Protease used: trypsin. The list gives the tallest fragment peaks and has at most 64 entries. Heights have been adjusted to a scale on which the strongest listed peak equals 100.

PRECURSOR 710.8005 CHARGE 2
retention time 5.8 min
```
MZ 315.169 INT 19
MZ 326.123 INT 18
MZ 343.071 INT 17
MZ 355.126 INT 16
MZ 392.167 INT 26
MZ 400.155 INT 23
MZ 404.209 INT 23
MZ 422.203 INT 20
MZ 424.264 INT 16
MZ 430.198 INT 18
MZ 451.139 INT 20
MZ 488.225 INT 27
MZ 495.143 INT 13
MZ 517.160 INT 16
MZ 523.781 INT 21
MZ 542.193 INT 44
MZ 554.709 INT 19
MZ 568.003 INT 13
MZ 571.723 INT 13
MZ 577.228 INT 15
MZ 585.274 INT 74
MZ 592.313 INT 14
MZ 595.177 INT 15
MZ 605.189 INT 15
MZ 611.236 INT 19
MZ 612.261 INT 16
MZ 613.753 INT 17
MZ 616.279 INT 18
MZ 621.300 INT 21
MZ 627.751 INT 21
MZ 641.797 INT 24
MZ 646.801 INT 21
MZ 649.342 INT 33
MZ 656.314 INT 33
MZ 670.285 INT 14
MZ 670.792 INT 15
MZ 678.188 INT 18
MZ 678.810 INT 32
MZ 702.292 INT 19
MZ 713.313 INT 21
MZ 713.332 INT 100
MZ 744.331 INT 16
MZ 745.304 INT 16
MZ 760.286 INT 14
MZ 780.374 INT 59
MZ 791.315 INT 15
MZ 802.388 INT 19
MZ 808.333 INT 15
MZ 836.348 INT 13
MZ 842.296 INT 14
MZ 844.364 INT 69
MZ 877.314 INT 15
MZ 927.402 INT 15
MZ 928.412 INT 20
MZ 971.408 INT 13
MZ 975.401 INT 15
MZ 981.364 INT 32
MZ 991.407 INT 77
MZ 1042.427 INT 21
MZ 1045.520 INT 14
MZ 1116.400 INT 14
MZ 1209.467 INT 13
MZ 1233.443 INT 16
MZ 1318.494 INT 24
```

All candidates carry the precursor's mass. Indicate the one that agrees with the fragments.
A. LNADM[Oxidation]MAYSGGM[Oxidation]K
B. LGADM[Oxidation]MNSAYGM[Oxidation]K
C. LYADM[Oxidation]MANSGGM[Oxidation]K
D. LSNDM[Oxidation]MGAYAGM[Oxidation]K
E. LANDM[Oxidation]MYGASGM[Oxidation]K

D, that is, LSNDM[Oxidation]MGAYAGM[Oxidation]K.

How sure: 0.98
Peak identities:
- b3, 315.17
- y4, 422.20
- b4, 430.20
- b5, 577.23
- y5, 585.27
- y6-CH4SO, 592.31
- y6, 656.31
- p-NH3 2+, 702.29
- y7, 713.33
- y8-CH4SO, 780.37
- a8, 808.33
- b8, 836.35
- y8, 844.36
- b9-H2O, 981.36
- y9, 991.41